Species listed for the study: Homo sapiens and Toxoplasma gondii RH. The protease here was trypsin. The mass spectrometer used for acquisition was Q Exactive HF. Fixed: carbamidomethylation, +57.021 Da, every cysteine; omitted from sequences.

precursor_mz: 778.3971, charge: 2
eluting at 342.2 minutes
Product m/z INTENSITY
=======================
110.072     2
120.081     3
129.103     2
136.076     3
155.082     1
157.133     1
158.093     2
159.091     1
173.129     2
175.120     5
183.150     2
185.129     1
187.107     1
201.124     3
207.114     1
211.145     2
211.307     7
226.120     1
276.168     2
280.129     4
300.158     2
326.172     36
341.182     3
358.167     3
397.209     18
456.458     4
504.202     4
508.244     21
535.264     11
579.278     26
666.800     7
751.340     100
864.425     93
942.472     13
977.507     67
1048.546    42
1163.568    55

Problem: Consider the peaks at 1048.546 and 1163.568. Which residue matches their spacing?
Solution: Spacing 115.022 -> aspartate (D), residue mass 115.027.

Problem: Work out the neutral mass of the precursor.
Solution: 1554.780 Da, the result of (m/z minus 1.00728) times 2.

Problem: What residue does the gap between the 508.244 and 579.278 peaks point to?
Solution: A residue mass of 71.037, that of alanine (A), matches the observed gap of 71.034.

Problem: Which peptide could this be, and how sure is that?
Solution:
  [Gln->pyro-Glu]-QAPLDALLSEMTGAR | 99%

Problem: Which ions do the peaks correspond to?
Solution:
155.08	a2
157.13	int AL-CO
158.09	y1-NH3
173.13	int LS-CO
175.12	y1
183.15	int PL-CO
185.13	int AL
201.12	int LS
211.15	int PL
280.13	b3
300.16	int LDA
326.17	int PLD
397.21	int APLD
508.24	b5
535.26	y5
579.28	b6
751.34	y7
864.43	y8
977.51	y9
1048.55	y10
1163.57	y11

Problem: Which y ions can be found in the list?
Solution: y1, y5, y7, y8, y9, y10 and y11.